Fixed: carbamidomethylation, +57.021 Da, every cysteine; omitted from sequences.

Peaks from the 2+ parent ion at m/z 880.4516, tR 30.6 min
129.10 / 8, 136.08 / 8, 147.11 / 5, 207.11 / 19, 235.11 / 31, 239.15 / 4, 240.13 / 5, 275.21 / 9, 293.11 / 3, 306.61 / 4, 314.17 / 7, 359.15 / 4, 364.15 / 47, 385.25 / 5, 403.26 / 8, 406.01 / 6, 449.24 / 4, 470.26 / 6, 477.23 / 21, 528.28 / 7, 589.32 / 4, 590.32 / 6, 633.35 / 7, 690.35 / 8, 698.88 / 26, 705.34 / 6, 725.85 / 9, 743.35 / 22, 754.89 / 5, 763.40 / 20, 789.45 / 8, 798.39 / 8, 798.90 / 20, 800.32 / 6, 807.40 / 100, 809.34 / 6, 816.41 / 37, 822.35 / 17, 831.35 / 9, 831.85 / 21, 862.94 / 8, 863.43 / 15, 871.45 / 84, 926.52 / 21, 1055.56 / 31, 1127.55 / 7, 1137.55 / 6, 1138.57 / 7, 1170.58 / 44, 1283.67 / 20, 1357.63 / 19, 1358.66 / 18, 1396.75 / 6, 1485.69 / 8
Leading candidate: YAELLDEHRTEQKK (confidence 0.99)
Modified residues: none | Elemental formula: C76H122N22O26 | Theoretical neutral mass: 1758.8901 Da | Precursor mass error: -0.8 ppm | Cleavages seen: 11 of 13 | Taxon: Homo sapiens | Measured neutral mass: 1758.889 Da
Fragment assignments:
129.10 / 8 y1-H2O, 136.08 / 8 imm Y, 147.11 / 5 y1, 207.11 / 19 a2, 235.11 / 31 b2, 239.15 / 4 n/a, 240.13 / 5 n/a, 275.21 / 9 y2, 293.11 / 3 n/a, 306.61 / 4 n/a, 314.17 / 7 internal-AEL, 359.15 / 4 internal-TEQ, 364.15 / 47 b3, 385.25 / 5 y3-H2O, 403.26 / 8 y3, 406.01 / 6 n/a, 449.24 / 4 a4, 470.26 / 6 n/a, 477.23 / 21 b4, 528.28 / 7 y8++, 589.32 / 4 n/a, 590.32 / 6 b5, 633.35 / 7 y5, 690.35 / 8 n/a, 698.88 / 26 y11++, 705.34 / 6 b6, 725.85 / 9 n/a, 743.35 / 22 b12++, 754.89 / 5 y12-NH3++, 763.40 / 20 y12++, 789.45 / 8 y6, 798.39 / 8 b13-H2O++, 798.90 / 20 n/a, 800.32 / 6 n/a, 807.40 / 100 b13++, 809.34 / 6 n/a, 816.41 / 37 n/a, 822.35 / 17 n/a, 831.35 / 9 n/a, 831.85 / 21 n/a, 862.94 / 8 n/a, 863.43 / 15 n/a, 871.45 / 84 precursor-H2O++, 926.52 / 21 y7, 1055.56 / 31 y8, 1127.55 / 7 b9, 1137.55 / 6 n/a, 1138.57 / 7 n/a, 1170.58 / 44 y9, 1283.67 / 20 y10, 1357.63 / 19 b11, 1358.66 / 18 n/a, 1396.75 / 6 y11, 1485.69 / 8 b12

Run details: The analysed material came from Homo sapiens. Cleaved with trypsin. Fragmentation by HCD.